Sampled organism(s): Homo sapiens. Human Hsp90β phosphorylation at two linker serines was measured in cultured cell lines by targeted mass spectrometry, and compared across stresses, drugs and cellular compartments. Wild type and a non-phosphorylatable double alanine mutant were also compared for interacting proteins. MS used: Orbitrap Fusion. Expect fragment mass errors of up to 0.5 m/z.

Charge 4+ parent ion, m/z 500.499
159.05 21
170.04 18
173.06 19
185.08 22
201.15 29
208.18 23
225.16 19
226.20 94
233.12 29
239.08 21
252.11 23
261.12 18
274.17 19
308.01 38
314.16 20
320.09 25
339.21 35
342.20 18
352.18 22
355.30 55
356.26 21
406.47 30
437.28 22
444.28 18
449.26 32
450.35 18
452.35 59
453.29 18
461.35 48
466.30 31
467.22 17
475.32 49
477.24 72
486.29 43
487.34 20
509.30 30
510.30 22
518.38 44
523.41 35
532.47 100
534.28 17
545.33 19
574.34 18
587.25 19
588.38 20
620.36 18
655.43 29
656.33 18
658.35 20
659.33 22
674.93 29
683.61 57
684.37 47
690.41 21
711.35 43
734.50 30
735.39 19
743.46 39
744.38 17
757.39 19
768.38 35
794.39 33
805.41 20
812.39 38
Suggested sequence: R(+10.01)FYPHTHNMDGFFIAK(+8.01) [confident, 99%]
Mods: a heavy SILAC label on R1 and a heavy SILAC label on K16; Calculated monoisotopic mass: 1997.9689 Da; Share of listed intensity explained: 44%; Cleavages seen: 13 of 15; From protein: 28S rRNA (cytosine(4447)-C(5))-methyltransferase (NOP2, P46087); Residues: 568-583
Fragment ions:
| m/z | ion |
|---|---|
| 208.18 | y2-H2O |
| 226.20 | y2 |
| 239.08 | b3(2+) |
| 314.16 | b2 |
| 339.21 | y3 |
| 355.30 | b8(3+) |
| 449.26 | a3 |
| 475.32 | b7(2+) |
| 477.24 | b3 |
| 486.29 | y4 |
| 532.47 | b8(2+) |
| 574.34 | b4 |
| 655.43 | b10(2+) |
| 674.93 | b11-H2O(2+) |
| 683.61 | b11(2+) |
| 690.41 | y6 |
| 711.35 | b5 |
| 757.39 | b12(2+) |
| 794.39 | b6-H2O |
| 805.41 | y7 |
| 812.39 | b6 |